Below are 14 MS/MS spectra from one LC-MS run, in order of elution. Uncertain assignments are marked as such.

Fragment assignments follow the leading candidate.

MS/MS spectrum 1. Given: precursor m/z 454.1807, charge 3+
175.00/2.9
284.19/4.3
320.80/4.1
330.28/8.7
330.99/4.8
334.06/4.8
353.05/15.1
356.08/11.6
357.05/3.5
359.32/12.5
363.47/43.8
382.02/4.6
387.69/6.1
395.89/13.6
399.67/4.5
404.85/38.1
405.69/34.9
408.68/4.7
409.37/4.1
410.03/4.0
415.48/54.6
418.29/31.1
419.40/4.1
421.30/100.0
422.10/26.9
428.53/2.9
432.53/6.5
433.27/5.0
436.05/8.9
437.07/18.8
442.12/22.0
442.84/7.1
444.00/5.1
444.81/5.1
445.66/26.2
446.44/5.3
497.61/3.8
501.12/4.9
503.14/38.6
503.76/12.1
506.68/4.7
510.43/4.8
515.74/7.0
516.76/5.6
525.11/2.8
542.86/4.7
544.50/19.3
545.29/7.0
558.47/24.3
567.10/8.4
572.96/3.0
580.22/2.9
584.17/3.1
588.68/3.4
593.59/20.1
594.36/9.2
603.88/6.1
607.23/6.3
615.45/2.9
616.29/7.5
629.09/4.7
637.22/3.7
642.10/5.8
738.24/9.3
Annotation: no ion series assigned
Best hit: no reliable match
Precursor neutral mass: 1359.520 Da

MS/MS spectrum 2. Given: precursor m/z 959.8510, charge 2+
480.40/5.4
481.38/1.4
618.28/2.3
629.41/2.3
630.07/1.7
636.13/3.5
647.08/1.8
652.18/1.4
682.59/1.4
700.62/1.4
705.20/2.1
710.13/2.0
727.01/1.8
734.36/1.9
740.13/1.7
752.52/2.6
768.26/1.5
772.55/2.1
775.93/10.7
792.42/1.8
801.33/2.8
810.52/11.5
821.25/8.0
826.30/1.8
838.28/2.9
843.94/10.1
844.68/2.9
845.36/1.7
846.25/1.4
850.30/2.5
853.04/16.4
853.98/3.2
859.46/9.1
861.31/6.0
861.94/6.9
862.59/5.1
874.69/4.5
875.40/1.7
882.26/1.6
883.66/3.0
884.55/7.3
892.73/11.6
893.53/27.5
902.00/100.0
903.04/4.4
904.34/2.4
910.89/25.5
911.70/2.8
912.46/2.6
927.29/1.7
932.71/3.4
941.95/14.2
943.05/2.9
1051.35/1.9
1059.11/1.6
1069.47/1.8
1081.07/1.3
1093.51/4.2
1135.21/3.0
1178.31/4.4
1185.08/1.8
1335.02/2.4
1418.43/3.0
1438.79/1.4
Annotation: 480.40 y4, 821.25 y7 +SSS(+79.97), 1178.31 y11, 775.93 y14++ +DQE, 859.46 y15++ +S(+79.97), 636.13 y6-H3PO4, 1418.43 y13-NH3, 810.52 y15-H3PO4++, 910.89 p-H3PO4++, 481.38 y4 isotope
Best hit: NSS(+79.97)DQEGNSVSSS(+79.97)PAHR, 85%; else NSS(+79.97)DQEGNSVSS(+79.97)SPAHR, 5%
These differ only in where the modification sits.
Mods: phosphorylation on S3 and phosphorylation on S13; Bonds covered: 5 of 16; Precursor neutral mass: 1917.687 Da

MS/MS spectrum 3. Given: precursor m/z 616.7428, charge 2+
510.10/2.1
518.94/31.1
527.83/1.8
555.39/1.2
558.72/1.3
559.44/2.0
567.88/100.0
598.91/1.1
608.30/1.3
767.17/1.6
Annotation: 567.88 p-H3PO4++
Best hit: ANLS(+79.97)PDRGS(+79.97)R, 60%
Precursor neutral mass: 1231.471 Da

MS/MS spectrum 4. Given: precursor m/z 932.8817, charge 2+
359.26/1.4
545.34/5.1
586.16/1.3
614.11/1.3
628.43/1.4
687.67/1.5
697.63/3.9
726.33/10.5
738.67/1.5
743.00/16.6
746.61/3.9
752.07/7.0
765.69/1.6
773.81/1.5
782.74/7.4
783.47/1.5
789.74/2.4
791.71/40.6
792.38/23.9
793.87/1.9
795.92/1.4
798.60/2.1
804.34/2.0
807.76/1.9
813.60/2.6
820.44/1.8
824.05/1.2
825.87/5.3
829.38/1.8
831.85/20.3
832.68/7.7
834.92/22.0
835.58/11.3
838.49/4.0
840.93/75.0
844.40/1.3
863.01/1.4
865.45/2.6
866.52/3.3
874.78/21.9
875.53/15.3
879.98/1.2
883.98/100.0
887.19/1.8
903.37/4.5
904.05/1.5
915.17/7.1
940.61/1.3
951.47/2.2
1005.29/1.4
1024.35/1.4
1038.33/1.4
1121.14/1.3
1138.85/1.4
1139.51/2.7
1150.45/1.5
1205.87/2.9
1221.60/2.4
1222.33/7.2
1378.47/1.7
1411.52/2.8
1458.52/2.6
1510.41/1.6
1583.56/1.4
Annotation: 545.34 y5, 726.33 y6 +T(+79.97), 1411.52 y11, 792.38 y13++ +GD, 840.93 y14++ +P, 1139.51 b10, 628.43 y6-H3PO4, 951.47 y8-H2O, 791.71 y14-H3PO4++, 831.85 y14-H2O++, 1222.33 b11-H3PO4, 1378.47 b13-H3PO4, 1458.52 b13-H2O, 883.98 p-H3PO4++
Best hit: ALPGDTC(+57.02)T(+79.97)QDT(+79.97)GVNKK, 80%; else ALPGDT(+79.97)C(+57.02)TQDT(+79.97)GVNKK, 20%
These differ only in where the modification sits.
Precursor neutral mass: 1863.749 Da

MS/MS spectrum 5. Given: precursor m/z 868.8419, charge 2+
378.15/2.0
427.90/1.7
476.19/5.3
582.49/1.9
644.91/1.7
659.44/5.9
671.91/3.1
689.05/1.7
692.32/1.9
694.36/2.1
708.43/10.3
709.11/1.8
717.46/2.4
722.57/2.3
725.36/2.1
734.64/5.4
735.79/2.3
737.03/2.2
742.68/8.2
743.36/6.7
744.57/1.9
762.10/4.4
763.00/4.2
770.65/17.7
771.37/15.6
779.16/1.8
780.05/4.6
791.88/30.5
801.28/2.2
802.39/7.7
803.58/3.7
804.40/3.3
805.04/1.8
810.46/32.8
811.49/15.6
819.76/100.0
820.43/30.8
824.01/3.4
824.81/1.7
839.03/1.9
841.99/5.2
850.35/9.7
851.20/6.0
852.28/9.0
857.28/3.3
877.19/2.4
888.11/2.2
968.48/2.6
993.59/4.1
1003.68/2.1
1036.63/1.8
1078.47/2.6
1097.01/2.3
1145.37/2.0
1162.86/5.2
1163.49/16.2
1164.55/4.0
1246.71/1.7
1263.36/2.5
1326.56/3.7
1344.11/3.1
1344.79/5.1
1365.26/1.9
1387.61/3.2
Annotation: 852.28 y7, 1163.49 y10 +PVD, 1344.79 y11 +T(+79.97), 708.43 y12++ +A, 791.88 y13++ +S(+79.97), 1246.71 y11-H3PO4, 1326.56 y11-H2O, 659.44 y12-H3PO4++, 742.68 y13-H3PO4++, 476.19 b5-H3PO4, 1387.61 b12-H2O, 819.76 p-H3PO4++, 1164.55 y10 isotope
Best hit: GPS(+79.97)AT(+79.97)PVDC(+57.02)SLC(+57.02)GKK, 99%
Mods: phosphorylation on S3, phosphorylation on T5, carbamidomethylation on C9 and carbamidomethylation on C12; Bonds covered: 5 of 14; Precursor neutral mass: 1735.669 Da

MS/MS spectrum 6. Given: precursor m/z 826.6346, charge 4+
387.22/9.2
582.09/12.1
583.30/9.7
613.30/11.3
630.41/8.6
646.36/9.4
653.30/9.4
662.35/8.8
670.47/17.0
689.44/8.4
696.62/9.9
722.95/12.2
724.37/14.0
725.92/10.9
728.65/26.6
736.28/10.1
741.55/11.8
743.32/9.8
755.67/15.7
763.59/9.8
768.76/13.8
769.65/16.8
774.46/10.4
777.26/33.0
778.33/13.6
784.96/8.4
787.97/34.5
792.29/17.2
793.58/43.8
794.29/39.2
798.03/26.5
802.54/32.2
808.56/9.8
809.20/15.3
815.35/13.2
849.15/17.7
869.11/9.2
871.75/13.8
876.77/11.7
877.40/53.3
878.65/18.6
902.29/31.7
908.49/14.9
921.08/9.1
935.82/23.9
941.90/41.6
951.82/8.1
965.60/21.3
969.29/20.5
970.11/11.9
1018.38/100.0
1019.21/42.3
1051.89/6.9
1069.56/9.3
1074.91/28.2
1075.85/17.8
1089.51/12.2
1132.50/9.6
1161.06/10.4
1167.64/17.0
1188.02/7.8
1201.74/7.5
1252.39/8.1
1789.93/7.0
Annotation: 670.47 y7, 1252.39 y13, 662.35 y14++ +A, 741.55 y16++ +SA, 784.96 y17++ +S, 871.75 y19++ +SS, 1132.50 y24++, 755.67 y24+++, 1161.06 y25++ +G, 774.46 y25+++, 653.30 b8, 724.37 b9 +A, 1201.74 b27++, 613.30 y14-H3PO4++, 941.90 y31+++ or b23-H3PO4++, 965.60 b12-H2O or y32+++, 802.54 p-H3PO4++++
Best hit: GGPVVATAASTAGGTS(+79.97)PVSSSSAASS(+79.97)PSSGRAPGAAK, 45%; else GGPVVATAASTAGGTS(+79.97)PVSSSSAASSPSS(+79.97)GRAPGAAK, 10%; else GGPVVATAASTAGGTS(+79.97)PVSSSSAASSPS(+79.97)SGRAPGAAK, 10%; else GGPVVATAASTAGGT(+79.97)SPVSSSSAASS(+79.97)PSSGRAPGAAK, 5%
These differ only in where the modification sits.
Precursor neutral mass: 3302.509 Da

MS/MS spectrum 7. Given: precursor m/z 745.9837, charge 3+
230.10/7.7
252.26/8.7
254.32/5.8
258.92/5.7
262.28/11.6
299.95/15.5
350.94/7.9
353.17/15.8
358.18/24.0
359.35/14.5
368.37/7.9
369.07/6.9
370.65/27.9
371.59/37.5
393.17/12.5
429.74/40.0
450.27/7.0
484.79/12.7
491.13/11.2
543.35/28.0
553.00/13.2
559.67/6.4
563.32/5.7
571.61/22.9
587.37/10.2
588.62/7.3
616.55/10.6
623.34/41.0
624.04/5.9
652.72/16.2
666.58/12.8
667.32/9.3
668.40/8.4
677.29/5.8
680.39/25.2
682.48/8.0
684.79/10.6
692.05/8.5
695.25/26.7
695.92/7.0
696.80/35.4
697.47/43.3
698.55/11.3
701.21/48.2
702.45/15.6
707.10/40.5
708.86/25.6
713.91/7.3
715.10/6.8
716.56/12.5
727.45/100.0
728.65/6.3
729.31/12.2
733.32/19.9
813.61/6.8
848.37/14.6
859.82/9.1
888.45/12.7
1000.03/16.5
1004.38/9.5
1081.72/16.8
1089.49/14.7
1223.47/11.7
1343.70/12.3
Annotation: no ion series assigned
Best hit: unassigned
Precursor neutral mass: 2234.929 Da

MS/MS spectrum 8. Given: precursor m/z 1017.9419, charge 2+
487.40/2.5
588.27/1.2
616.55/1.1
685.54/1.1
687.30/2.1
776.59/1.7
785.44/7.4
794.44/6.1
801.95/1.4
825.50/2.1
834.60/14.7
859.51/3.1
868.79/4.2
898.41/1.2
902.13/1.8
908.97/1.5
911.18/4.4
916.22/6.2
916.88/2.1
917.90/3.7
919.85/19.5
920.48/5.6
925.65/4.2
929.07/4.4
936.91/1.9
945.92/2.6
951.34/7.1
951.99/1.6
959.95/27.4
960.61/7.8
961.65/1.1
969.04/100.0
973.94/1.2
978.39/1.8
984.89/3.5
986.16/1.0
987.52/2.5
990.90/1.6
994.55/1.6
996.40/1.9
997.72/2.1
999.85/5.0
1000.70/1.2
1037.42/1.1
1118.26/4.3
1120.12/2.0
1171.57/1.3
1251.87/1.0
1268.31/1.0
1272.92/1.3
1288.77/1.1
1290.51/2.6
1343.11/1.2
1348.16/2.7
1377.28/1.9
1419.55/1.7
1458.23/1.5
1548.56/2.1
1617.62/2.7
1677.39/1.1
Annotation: 487.40 y5, 687.30 y7 +AE, 834.60 y16++, 917.90 y17++ +S(+79.97), 1548.56 b14, 898.41 y9-H3PO4, 785.44 y16-H3PO4++, 825.50 y16-H2O++, 925.65 y18-H3PO4++, 1617.62 b15-H2O, 969.04 p-H3PO4++
Best hit: SLS(+79.97)PLSGTTDT(+79.97)KAESPAGR, 45%; else SLS(+79.97)PLS(+79.97)GTTDTKAESPAGR, 25%; else SLS(+79.97)PLSGTT(+79.97)DTKAESPAGR, 15%; else SLS(+79.97)PLSGT(+79.97)TDTKAESPAGR, 10%
These differ only in where the modification sits.
Precursor neutral mass: 2033.869 Da

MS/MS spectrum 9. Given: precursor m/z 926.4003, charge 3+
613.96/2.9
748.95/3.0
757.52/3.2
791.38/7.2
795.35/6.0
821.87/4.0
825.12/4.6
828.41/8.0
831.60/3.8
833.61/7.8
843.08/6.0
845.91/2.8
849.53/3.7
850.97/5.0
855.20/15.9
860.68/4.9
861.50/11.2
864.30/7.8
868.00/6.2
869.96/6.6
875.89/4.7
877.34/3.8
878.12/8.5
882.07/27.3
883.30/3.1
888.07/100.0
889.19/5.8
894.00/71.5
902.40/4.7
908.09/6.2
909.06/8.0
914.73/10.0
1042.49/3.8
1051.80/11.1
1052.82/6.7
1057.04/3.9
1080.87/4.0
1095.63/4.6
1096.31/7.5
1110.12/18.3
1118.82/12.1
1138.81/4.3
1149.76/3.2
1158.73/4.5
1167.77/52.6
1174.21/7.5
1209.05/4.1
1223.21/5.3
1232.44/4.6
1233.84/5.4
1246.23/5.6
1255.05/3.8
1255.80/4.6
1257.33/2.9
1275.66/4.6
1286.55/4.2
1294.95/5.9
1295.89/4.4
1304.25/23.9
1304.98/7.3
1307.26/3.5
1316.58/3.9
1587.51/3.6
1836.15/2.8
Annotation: 1587.51 y14, 1051.80 y19++, 1095.63 y20++ +S, 1167.77 y22++ +GS, 1275.66 y24++ +SE, 1304.25 y25++ +G, 909.06 y17-H3PO4++, 1118.82 y22-H3PO4++, 1255.05 y25-H3PO4++, 894.00 p-H3PO4+++
Best hit: VAGSEGSSSTLVDYTSTSS(+79.97)TGGS(+79.97)PVRK, 10%; else VAGSEGSSSTLVDYTSTS(+79.97)STGGS(+79.97)PVRK, 10%; else VAGSEGSSS(+79.97)TLVDYTSTSSTGGS(+79.97)PVRK, 5%; else VAGSEGSSSTLVDYTS(+79.97)TSSTGGS(+79.97)PVRK, 5%
These differ only in where the modification sits.
Precursor neutral mass: 2776.179 Da

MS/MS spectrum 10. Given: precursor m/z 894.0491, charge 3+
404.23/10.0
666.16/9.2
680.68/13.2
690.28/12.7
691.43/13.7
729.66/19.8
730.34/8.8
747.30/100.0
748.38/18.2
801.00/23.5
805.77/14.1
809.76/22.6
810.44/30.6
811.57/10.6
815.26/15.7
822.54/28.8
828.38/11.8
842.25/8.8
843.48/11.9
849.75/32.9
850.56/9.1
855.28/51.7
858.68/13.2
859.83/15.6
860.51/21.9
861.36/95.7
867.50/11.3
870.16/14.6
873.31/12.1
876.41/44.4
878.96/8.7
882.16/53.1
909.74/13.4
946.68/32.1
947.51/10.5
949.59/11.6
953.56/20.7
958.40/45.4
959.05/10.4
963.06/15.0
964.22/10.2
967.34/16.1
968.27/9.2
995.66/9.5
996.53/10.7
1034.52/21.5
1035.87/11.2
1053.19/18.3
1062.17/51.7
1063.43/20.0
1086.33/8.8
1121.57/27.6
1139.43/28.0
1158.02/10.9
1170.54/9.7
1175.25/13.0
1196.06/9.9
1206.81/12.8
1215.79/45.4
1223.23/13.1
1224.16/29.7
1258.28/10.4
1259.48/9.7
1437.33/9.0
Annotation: 404.23 y4, 690.28 y7 +NGD, 747.30 y8 +G, 860.51 y9 +I, 1034.52 y11 +SS, 1121.57 y12 +S, 809.76 y17++, 859.83 y18++ +V, 1062.17 b8, 729.66 b12++, 867.50 b15++ +TSS, 967.34 b17++ +SI, 1053.19 b19++ +GN, 1139.43 b21++ +GD, 1224.16 b23++ +GI, 843.48 y9-NH3, 958.40 b17-H2O++, 946.68 b18-H3PO4++, 1175.25 b23-H3PO4++, 861.36 p-H3PO4+++, 748.38 y8 isotope
Best hit: RQS(+79.97)S(+79.97)PSC(+57.02)VPVAETSSSIGNGDGISK, 50%; else RQSS(+79.97)PS(+79.97)C(+57.02)VPVAETSSSIGNGDGISK, 40%; else RQS(+79.97)SPS(+79.97)C(+57.02)VPVAETSSSIGNGDGISK, 10%
These differ only in where the modification sits.
Precursor neutral mass: 2679.125 Da

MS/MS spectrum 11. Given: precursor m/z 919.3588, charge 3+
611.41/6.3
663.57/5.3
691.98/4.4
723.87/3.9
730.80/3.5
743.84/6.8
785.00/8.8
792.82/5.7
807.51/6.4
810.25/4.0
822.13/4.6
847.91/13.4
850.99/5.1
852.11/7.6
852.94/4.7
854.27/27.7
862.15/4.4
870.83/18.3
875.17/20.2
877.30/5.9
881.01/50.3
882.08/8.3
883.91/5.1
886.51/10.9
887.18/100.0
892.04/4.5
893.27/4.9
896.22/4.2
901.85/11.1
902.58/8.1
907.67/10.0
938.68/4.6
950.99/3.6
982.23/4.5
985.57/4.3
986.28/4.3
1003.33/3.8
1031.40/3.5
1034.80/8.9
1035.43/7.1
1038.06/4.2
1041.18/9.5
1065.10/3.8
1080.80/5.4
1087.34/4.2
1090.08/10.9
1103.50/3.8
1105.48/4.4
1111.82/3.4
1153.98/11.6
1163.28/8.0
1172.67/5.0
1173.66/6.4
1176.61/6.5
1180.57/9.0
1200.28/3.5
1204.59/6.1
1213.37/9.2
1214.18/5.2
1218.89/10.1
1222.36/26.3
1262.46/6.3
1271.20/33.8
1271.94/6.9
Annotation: 810.25 y7, 1180.57 y10 +LEQ, 723.87 y12++ +EH, 807.51 y13++ +S(+79.97), 850.99 y14++ +S, 886.51 y15++ +A, 950.99 y16++ +E, 1271.20 y21++, 847.91 y21+++, 887.18 p-H3PO4+++
Best hit: SQS(+79.97)EEQSEASS(+79.97)EHLEQFTQSAEK, 25%; else SQSEEQS(+79.97)EASS(+79.97)EHLEQFTQSAEK, 20%; else SQS(+79.97)EEQSEAS(+79.97)SEHLEQFTQSAEK, 15%; else SQSEEQS(+79.97)EAS(+79.97)SEHLEQFTQSAEK, 10%
These differ only in where the modification sits.
Precursor neutral mass: 2755.055 Da

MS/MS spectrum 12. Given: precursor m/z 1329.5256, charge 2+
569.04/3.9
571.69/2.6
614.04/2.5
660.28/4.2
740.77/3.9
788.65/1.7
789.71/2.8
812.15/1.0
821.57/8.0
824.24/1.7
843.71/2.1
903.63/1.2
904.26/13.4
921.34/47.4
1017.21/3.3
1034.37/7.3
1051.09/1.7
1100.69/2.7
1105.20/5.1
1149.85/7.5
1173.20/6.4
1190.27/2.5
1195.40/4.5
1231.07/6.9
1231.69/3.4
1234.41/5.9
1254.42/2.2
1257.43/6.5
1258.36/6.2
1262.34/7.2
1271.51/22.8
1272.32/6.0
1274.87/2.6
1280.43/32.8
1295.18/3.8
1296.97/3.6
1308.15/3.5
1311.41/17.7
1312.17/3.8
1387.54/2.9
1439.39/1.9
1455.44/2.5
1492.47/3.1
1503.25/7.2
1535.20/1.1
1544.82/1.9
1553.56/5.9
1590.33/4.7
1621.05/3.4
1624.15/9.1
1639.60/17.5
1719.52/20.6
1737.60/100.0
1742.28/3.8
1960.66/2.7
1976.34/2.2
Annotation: 921.34 y7, 1105.20 y9 +AL, 1234.41 y10 +E, 1492.47 y12 +EE, 1553.56 b13, 1737.60 b15 +AL, 1017.21 y8-NH3, 1455.44 b13-H3PO4, 1639.60 b15-H3PO4, 1149.85 b20-H3PO4++, 904.26 b8-H2O or y7-NH3, 1719.52 b15-H2O or y14-NH3, 1280.43 p-H3PO4++
Best hit: IKEAS(+79.97)PESEDEEEALPC(+57.02)TDWEN, 80%; else IKEASPES(+79.97)EDEEEALPC(+57.02)TDWEN, 10%
These differ only in where the modification sits.
Precursor neutral mass: 2657.037 Da

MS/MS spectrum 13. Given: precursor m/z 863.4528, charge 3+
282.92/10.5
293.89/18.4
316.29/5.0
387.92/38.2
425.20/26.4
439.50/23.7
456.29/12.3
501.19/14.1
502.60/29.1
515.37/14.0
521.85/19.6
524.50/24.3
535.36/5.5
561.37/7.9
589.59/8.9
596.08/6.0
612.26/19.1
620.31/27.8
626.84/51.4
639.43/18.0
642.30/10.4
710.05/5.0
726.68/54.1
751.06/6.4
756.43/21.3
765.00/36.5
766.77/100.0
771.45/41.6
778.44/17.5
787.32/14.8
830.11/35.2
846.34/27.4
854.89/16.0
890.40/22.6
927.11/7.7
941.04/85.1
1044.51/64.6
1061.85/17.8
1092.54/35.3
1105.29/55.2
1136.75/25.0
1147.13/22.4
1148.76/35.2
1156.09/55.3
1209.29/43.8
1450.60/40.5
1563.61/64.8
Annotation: no ion series assigned
Best hit: not identified
Precursor neutral mass: 2587.337 Da

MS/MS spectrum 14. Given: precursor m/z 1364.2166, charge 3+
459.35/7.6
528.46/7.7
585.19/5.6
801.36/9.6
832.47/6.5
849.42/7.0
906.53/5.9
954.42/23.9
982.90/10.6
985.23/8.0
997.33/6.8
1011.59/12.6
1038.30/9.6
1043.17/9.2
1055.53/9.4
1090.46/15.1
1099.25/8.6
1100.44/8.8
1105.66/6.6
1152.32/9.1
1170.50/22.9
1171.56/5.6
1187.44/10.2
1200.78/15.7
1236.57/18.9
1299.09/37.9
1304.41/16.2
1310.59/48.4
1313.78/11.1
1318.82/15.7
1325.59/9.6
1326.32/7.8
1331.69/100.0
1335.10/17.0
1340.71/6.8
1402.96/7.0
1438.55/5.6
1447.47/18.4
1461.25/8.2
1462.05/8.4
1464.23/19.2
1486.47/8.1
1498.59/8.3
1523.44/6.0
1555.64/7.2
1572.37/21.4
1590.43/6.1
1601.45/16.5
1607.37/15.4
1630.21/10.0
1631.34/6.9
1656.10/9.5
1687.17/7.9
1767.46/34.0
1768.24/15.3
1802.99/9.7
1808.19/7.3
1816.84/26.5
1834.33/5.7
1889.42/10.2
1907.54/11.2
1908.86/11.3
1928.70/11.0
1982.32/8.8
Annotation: 1099.25 y9, 1170.50 y10 +A, 1907.54 y15, 954.42 y15++, 1011.59 y16++ +N, 1090.46 y18++ +AS, 1572.37 y26++, 1630.21 y27++ +D, 1816.84 y30++ +PYI, 459.35 b4, 1461.25 b24++, 1486.47 y12-NH3, 1523.44 y26-H3PO4++, 1889.42 y32-H3PO4++, 982.90 b17-H2O++, 1447.47 b25-H3PO4++, 1331.69 p-H3PO4+++, 1171.56 y10 isotope
Best hit: SKQDPYIDSLS(+79.97)GS(+79.97)EDEASNPFC(+57.02)FWAGENTNDM(+15.99)FR, 30%; else SKQDPYIDS(+79.97)LSGS(+79.97)EDEASNPFC(+57.02)FWAGENTNDM(+15.99)FR, 20%; else SKQDPYIDS(+79.97)LS(+79.97)GSEDEASNPFC(+57.02)FWAGENTNDM(+15.99)FR, 20%
These differ only in where the modification sits.
Precursor neutral mass: 4089.628 Da

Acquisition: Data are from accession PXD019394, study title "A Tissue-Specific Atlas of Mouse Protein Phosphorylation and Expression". The sample was obtained from Mus musculus. Tissue protein extracts separated by SDS-PAGE (65 µg), gel slices digested in-gel with trypsin; phosphopeptides enriched by SCX fractionation and IMAC; LC-MS/MS on LTQ-Velos-Orbitrap. Sample details: run type: fraction series; material: testis; extract: phosphopeptides, SCX-IMAC enrichment; fraction: 5. Digestion of the proteins employed trypsin. How were the ions fragmented? By CID. MS2 resolution: low (0.5 m/z tolerance).